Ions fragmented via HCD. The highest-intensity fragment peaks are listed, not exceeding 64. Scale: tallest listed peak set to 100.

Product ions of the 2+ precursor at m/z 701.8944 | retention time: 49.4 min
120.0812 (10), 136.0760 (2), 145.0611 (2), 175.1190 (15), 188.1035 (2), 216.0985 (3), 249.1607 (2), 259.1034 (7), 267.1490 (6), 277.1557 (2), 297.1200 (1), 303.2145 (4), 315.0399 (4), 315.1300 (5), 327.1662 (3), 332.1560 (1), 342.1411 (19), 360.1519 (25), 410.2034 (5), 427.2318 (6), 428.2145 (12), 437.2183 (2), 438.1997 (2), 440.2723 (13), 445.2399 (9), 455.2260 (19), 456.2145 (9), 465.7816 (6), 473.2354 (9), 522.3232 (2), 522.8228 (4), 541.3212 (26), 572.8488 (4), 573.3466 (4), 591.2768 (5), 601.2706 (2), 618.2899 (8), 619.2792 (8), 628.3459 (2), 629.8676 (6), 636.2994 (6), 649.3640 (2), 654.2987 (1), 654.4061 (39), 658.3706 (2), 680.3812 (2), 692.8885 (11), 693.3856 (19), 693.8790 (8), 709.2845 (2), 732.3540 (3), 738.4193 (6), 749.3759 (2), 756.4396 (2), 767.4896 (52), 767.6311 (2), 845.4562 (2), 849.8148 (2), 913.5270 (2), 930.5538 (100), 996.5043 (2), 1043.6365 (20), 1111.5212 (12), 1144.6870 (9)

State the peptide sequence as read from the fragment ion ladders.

The precursor's neutral mass is 1401.774 Da, given m/z 701.8944 and charge 2+.

y-ion ladder, read starting at the C-terminus, from H2O plus a proton (19.018):
y1 175.1190: +156.1012 = R
y2 303.2145: +128.0955 = K
y3 440.2723: +137.0578 = H
y4 541.3212: +101.0489 = T
y5 654.4061: +113.0849 = L/I
y6 767.4896: +113.0835 = L/I
y7 930.5538: +163.0642 = Y
y8 1043.6365: +113.0827 = L/I
y9 1144.6870: +101.0505 = T
Final y -> MH+: 258.09 = perhaps E + E

b series, N-terminal end first, starting from the mass of a proton (1.007):
b2 145.0611: +144.0538 = tentatively G + S, order unknown
b3 259.1034: +114.0423 = N
b4 360.1519: +101.0485 = T
b5 473.2354: +113.0835 = L/I
b6 636.2994: +163.0640 = Y

These steps get as far as (144.0538 Da)NTLYLLTHKR, leaving the gaps open. Read L as L or I.

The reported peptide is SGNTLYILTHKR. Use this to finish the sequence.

SG weighs 144.053, for the gap of 144.0538.
Peptide mass: 1401.773 Da (calculated).

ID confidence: firm
Assignments:
y(7) 930.5538
y(6) 767.4896
y(5) 654.4061
y(4) 541.3212
b(4) 360.1519
y(8) 1043.6365
b(4)-18 342.1411
b(5)-18 455.2260
precursor-17(2+) 693.3856
y(1) 175.1190
y(3) 440.2723
precursor-18(2+) 692.8885
b(5)-17 456.2145
a(5) 445.2399
y(9) 1144.6870
b(5) 473.2354
b(6)-17 619.2792
b(6)-18 618.2899
b(3) 259.1034
y(10)(2+) 629.8676
b(6) 636.2994
y(7)(2+) 465.7816
y(2) 303.2145
y(9)(2+) iso1 573.3466
y(9)(2+) 572.8488
b(7)-17 732.3540
int(NT) 216.0985
b(2) 145.0611
y(8)(2+) 522.3232
int(LY-28) 249.1607
immonium Y 136.0760
y(7)-17 913.5270
int(LY) 277.1557
int(NT-28) 188.1035
a(4) 332.1560